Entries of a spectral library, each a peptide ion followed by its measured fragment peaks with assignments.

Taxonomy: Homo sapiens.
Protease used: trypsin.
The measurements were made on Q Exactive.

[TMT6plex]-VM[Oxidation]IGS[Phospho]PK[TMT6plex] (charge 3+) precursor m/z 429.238
1. 139.086:50
2. 157.097:20
3. 167.055:39
4. 167.081:72
5. 168.113:36
6. 173.149:45
7. 176.159:20
8. 186.152:27
9. 192.644:64
10. 196.108:355
11. 205.639:18
12. 213.156:23
13. 224.102:59
14. 229.166:21
15. 230.170:570 [whole tag]
16. 236.159:31
17. 237.004:29
18. 237.167:139 [y2²⁺]
19. 238.640:92
20. 243.167:64
21. 248.180:64
22. 249.185:205
23. 270.670:20
24. 276.670:29
25. 299.269:20
26. 300.188:241 [y4-H3PO4²⁺]
27. 301.207:28
28. 301.243:301 [a1]
29. 313.243:24
30. 328.235:27
31. 328.254:30
32. 329.238:1000 [b1]
33. 331.253:24
34. 334.202:20
35. 336.659:34
36. 346.265:18
37. 351.727:19
38. 359.027:87
39. 359.249:23 [y1-NH3]
40. 360.733:101
41. 361.722:19
42. 368.285:47
43. 375.245:47
44. 375.272:21
45. 376.275:738 [y1]
46. 384.280:66
47. 385.252:27
48. 386.259:54
49. 412.275:420 [b2-CH4SO]
50. 471.312:20
51. 473.327:266 [y2]
52. 476.273:487 [b2]
53. 497.363:70
54. 525.358:128 [b3-CH4SO]
55. 540.331:18
56. 542.348:45 [y3-H3PO4]
57. 561.361:51 [a3]
58. 570.342:22
59. 582.380:32 [b4-CH4SO]
60. 589.356:38 [b3]
61. 599.370:354 [y4-H3PO4]
62. 609.355:19
63. 651.401:48
64. 712.451:19 [y5-H3PO4]
P(correct): 99%

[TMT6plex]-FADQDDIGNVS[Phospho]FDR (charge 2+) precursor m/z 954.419
1. 110.071:147
2. 112.050:70
3. 112.087:54 [imm R-NH3]
4. 113.071:56
5. 116.070:58
6. 120.080:129 [imm F]
7. 136.075:192
8. 139.087:67
9. 141.102:60
10. 157.289:51
11. 158.092:116 [y1-NH3]
12. 159.076:54
13. 167.081:68
14. 173.149:110
15. 175.119:519 [y1]
16. 176.159:73
17. 183.149:80
18. 186.153:65
19. 199.071:111
20. 199.107:70
21. 217.082:67
22. 227.102:52
23. 230.170:1000 [whole tag]
24. 248.180:62
25. 283.140:65
26. 290.145:65 [y2]
27. 325.149:64
28. 331.217:147
29. 349.243:92 [a1]
30. 352.196:87
31. 359.212:140
32. 376.275:140
33. 377.238:168 [b1]
34. 379.698:107
35. 385.210:54
36. 421.440:53
37. 430.249:115
38. 442.210:64
39. 448.275:100 [b2]
40. 472.297:77
41. 473.299:80
42. 489.206:80
43. 559.293:104
44. 563.301:351 [b3]
45. 659.361:56
46. 673.370:74
47. 674.376:86
48. 687.351:141
49. 698.605:55
50. 703.609:51
51. 758.390:67
52. 758.460:70
53. 764.443:62
54. 776.369:74 [y7-H3PO4]
55. 797.429:77
56. 806.385:74 [b5]
57. 807.403:57
58. 889.450:225 [y8-H3PO4]
59. 905.428:176 [p-H3PO4²⁺]
60. 921.414:365 [b6]
61. 1004.477:67 [y9-H3PO4]
62. 1034.500:75 [b7]
63. 1247.560:70 [y11-H3PO4]
64. 1651.735:102
P(correct): 99%

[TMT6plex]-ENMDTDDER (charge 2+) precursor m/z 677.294
1. 112.051:72
2. 112.087:90 [imm R-NH3]
3. 113.071:25
4. 115.087:74
5. 116.071:151
6. 120.081:37
7. 136.062:281
8. 152.057:87
9. 154.061:54
10. 157.108:31 [y1-H2O]
11. 158.093:167 [y1-NH3]
12. 170.092:29
13. 171.076:36
14. 172.072:40
15. 175.119:701 [y1]
16. 176.160:31
17. 181.061:25
18. 188.160:73
19. 189.088:25 [int DT-CO]
20. 199.071:46 [int DT-H2O]
21. 210.025:57
22. 217.082:76 [int DT]
23. 218.096:26
24. 226.119:28
25. 227.103:58
26. 230.170:334 [whole tag]
27. 231.061:25 [int DD]
28. 244.129:32
29. 245.077:42 [int DE]
30. 248.181:47
31. 252.098:46
32. 269.124:108
33. 286.151:50 [y2-H2O]
34. 287.135:105 [y2-NH3]
35. 304.162:1000 [y2]
36. 312.050:45
37. 314.147:24
38. 330.059:29
39. 331.218:142 [a1]
40. 332.110:35 [int DTD]
41. 344.128:34
42. 359.213:185 [b1]
43. 384.152:26
44. 402.163:34 [y3-NH3]
45. 419.189:164 [y3]
46. 445.262:53 [a2]
47. 473.256:194 [b2]
48. 534.217:25 [y4]
49. 576.301:71 [a3]
50. 591.239:25
51. 604.298:80 [b3]
52. 635.264:179 [y5]
53. 647.342:26
54. 659.335:211
55. 719.323:313 [b4]
56. 750.291:27 [y6]
57. 820.374:26 [b5]
58. 935.399:112 [b6]
59. 978.438:28
60. 995.373:41 [y8]
61. 1050.423:164 [b7]
62. 1178.438:28
63. 1195.454:65
64. 1198.465:35
P(correct): 99%

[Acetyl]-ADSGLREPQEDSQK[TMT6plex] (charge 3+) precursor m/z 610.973
1. 112.087:110 [imm R-NH3]
2. 114.055:387 [b1]
3. 115.086:175
4. 116.070:73
5. 158.092:77
6. 175.071:185 [int DS-CO]
7. 175.119:456
8. 185.055:167 [int DS-H2O]
9. 187.144:65
10. 203.066:75 [int DS]
11. 226.118:179 [int PQ]
12. 229.082:285 [b2]
13. 230.170:586 [whole tag]
14. 240.098:92
15. 241.082:90
16. 242.076:95
17. 244.157:65 [y2-NH3²⁺]
18. 245.076:102 [int ED]
19. 253.166:73
20. 269.124:76
21. 295.092:146
22. 298.103:151 [b3-H2O]
23. 304.161:73
24. 328.113:147
25. 331.217:90
26. 355.124:221 [b4-H2O]
27. 356.070:64
28. 359.212:144
29. 373.134:85 [b4]
30. 376.275:1000 [y1]
31. 414.246:90 [int SGLR]
32. 487.307:241 [y2-NH3]
33. 504.280:66
34. 504.333:285 [y2]
35. 505.318:108
36. 515.294:110
37. 543.288:84
38. 587.323:77
39. 591.365:426 [y3]
40. 633.376:89
41. 642.320:165 [b6]
42. 658.315:69
43. 681.366:80
44. 688.376:67 [y4-H2O]
45. 706.391:263 [y4]
46. 716.365:95
47. 717.367:129
48. 743.366:234 [a7]
49. 744.415:64
50. 758.399:79 [y11²⁺]
51. 762.418:128
52. 771.362:174 [b7]
53. 786.387:82
54. 803.397:107
55. 804.400:181
56. 817.423:68 [y5-H2O]
57. 835.434:154 [y5]
58. 862.430:103
59. 968.478:106 [a9]
60. 996.471:64 [b9]
61. 1012.466:84
62. 1062.510:194
63. 1063.509:201
64. 1065.519:139
P(correct): 99%

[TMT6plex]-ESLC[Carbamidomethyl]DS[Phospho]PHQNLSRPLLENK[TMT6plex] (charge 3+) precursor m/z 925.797
1. 110.071:144 [imm H]
2. 133.042:43 [imm C(cam)]
3. 138.054:146
4. 145.048:54
5. 155.125:63
6. 168.065:69
7. 173.149:121
8. 176.159:58
9. 183.148:37 [int PL-CO]
10. 186.152:112
11. 188.159:52
12. 204.086:47
13. 211.143:46 [int PL]
14. 230.158:51
15. 230.169:1000 [whole tag]
16. 235.118:58 [int PH]
17. 243.025:153
18. 304.139:50
19. 331.217:166 [a1]
20. 345.196:39
21. 359.211:271 [b1]
22. 363.176:39 [int PHQ]
23. 376.274:213 [y1]
24. 418.249:78 [a2]
25. 446.243:277 [b2]
26. 490.317:200 [y2]
27. 531.332:126 [a3]
28. 559.325:119 [b3]
29. 578.270:41
30. 601.350:37 [y3-H2O]
31. 619.360:100 [y3]
32. 622.375:62
33. 690.312:76 [b10-H3PO4²⁺]
34. 691.361:78 [a4]
35. 706.921:44 [y10²⁺]
36. 719.357:132 [b4]
37. 729.431:55
38. 732.441:66 [y4]
39. 736.384:49
40. 770.951:64 [y11²⁺]
41. 816.375:51 [b5-H2O]
42. 834.382:385 [b5]
43. 839.479:43 [y12²⁺]
44. 859.908:42
45. 879.998:56
46. 881.465:42
47. 887.468:68
48. 888.005:222 [y13²⁺]
49. 893.141:149 [p-H3PO4³⁺]
50. 893.473:349 [p-H3PO4³⁺ isotope]
51. 899.141:208
52. 903.404:246 [b6-H3PO4]
53. 921.415:99
54. 922.514:113 [y14-H3PO4²⁺]
55. 931.521:119
56. 942.578:269 [y6]
57. 980.528:43
58. 1160.589:49
59. 1253.639:92
60. 1261.145:101
61. 1412.842:37 [y10]
62. 1619.889:42
63. 1620.885:67
64. 1689.897:38
P(correct): 90%